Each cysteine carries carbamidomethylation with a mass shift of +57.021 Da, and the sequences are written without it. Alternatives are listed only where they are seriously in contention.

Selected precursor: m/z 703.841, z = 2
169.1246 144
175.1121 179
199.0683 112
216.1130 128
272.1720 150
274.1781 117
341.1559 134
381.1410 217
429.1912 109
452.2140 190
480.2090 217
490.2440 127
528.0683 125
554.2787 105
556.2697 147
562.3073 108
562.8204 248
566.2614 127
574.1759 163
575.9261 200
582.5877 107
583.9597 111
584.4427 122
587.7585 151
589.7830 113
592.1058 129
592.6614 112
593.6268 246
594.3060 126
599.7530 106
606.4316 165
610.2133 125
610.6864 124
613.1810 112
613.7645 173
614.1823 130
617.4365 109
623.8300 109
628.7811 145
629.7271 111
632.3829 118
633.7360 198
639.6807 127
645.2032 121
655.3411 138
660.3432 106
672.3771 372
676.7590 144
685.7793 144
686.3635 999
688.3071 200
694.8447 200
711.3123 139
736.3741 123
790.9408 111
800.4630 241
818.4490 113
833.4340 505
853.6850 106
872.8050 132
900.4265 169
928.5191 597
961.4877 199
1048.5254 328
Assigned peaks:
y2 +PR	272.1720
y4 +SM	490.2440
y6 +PV	686.3635
y7 +F	833.4340
y8 +Q	961.4877
y9 +S	1048.5254
ID: AASESQFPVSMPR
Probability correct: 99%
Not ruled out: nothing close
Elemental formula: C60H95N17O20S
Monoisotopic mass: 1405.6660 Da
Intensity explained: 20%
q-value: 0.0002
Source protein: Uncharacterized protein (TGME49_248680, S8G9R0)
Location: 119-131

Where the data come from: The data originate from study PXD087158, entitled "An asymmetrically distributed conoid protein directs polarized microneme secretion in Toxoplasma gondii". Source organism: Toxoplasma gondii ME49. Conditions of this sample: extract: streptavidin enrichment of biotinylated proteins, in-gel tryptic digest. The digestion used trypsin.